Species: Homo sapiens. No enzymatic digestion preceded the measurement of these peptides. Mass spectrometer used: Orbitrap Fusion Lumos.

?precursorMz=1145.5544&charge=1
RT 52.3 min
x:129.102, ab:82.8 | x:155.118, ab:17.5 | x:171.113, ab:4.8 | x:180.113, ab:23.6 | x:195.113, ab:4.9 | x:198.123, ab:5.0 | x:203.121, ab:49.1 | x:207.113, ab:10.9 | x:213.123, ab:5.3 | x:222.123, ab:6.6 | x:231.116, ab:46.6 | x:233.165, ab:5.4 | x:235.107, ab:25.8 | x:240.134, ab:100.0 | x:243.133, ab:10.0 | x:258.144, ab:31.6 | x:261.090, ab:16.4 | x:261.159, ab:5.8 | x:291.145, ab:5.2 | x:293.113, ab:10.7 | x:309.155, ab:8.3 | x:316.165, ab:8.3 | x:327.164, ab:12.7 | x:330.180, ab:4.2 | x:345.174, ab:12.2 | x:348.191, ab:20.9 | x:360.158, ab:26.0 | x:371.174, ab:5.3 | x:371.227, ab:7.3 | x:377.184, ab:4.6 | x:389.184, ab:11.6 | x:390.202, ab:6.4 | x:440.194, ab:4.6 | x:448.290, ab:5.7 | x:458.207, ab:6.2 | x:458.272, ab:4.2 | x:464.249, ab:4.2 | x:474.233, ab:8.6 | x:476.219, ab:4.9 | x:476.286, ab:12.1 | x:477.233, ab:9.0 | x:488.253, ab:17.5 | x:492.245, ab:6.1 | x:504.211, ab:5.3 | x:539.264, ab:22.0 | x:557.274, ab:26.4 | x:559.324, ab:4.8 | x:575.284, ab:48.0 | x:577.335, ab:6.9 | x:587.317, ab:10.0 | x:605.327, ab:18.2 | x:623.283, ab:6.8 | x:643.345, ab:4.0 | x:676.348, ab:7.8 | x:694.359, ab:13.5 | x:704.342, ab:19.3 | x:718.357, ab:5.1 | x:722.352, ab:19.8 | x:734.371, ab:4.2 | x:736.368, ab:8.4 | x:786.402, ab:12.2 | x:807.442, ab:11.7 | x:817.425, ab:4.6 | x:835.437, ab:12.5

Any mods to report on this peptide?
Negative.

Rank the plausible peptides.
- VMEKSFLEY (confidence 99%)

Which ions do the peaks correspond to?
y6 at 786.402, b2 at 231.116, b3 at 360.158, b4 at 488.253, b5 at 575.284, b6 at 722.352, b7 at 835.437, y2-18 at 293.113, b5-18 at 557.274, b6-18 at 704.342, b7-18 at 817.425, a2 at 203.121, a6 at 694.359, a7 at 807.442, int(EKS-18) at 327.164, int(SFL-18) at 330.180, int(EKS) at 345.174, int(SFL) at 348.191, int(MEK-18) at 371.174, int(MEK) at 389.184, int(FLE) at 390.202, int(MEKS) at 476.219, int(KSFL) at 476.286, int(SFLE) at 477.233, int(EKSF) at 492.245

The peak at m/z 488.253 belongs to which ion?
m/z 488.253 is b4: the first 4 residues (VMEK), charge 1+.

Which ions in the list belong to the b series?
b2, b3, b4, b5, b6 and b7.

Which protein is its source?
Ubiquitin-conjugating enzyme E2 Z (UBE2Z, Q9H832), residues 270 to 278.

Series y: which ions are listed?
y6.